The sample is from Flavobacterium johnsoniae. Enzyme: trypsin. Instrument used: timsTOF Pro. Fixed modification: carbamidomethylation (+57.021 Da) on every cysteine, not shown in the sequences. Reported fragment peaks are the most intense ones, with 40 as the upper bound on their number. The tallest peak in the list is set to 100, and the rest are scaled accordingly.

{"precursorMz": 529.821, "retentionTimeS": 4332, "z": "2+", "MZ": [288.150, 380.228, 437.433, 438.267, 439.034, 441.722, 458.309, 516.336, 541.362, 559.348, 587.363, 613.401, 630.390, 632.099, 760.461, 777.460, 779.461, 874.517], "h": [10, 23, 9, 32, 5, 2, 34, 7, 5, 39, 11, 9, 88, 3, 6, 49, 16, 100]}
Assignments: {"y8": 874.52, "y6": 630.39, "y7": 777.46, "y5": 559.35, "y4": 458.31, "y7-H2O 2+": 380.23}
Putative IDs:
#1 ALPFATAVLR - 0.99
Mods: none
Formula: C50H83N13O12
Matched intensity: 74%
Cleavages seen: 5 of 9
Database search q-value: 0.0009
Protein: Outer membrane receptor proteins, mostly Fe transport (SAMN05444388_113112, A0A1M5UEQ7)
Measured neutral mass: 1057.627 Da
Specificity: one end was not made by the enzyme
Order taken from the database: A1-L2, A7-R10